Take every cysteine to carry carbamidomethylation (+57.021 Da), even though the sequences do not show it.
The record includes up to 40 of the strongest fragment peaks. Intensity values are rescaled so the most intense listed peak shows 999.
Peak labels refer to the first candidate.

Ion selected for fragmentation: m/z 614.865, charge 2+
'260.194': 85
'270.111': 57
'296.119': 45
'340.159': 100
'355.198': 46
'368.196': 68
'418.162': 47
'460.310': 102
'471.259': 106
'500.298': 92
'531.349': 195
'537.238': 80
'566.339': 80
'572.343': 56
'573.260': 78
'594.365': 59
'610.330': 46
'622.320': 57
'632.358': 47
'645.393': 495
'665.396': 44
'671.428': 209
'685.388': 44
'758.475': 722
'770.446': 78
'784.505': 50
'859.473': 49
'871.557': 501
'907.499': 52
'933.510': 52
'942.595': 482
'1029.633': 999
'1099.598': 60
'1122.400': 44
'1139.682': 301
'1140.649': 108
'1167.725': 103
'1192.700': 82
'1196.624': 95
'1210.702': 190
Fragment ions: 260.194 = y2 +LK | 460.310 = y4 +SI | 531.349 = y5 +A | 645.393 = y6 +N | 758.475 = y7 +L | 871.557 = y8 +L | 942.595 = y9 +A | 1029.633 = y10 +S | 471.259 = b5 | 1139.682 = y11-H2O | 1140.649 = y11-NH3 | 270.111 = b3-NH3 | 340.159 = b4-H2O | 566.339 = b6-H2O
Proposed peptides:
1. AQSALLNASILK - 0.99
Modified residues: none; Molecular formula: C54H97N15O17; Calculated monoisotopic mass: 1227.7187 Da; Matched intensity: 70%; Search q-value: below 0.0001; Neutral mass: 1227.715 Da; Order taken from the database: A1-Q2, S9-I10, L11-K12

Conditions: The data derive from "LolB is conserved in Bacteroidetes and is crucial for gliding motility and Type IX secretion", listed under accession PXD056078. The sample originates from Flavobacterium johnsoniae. The proteins underwent trypsin digestion. Instrument used: timsTOF Pro.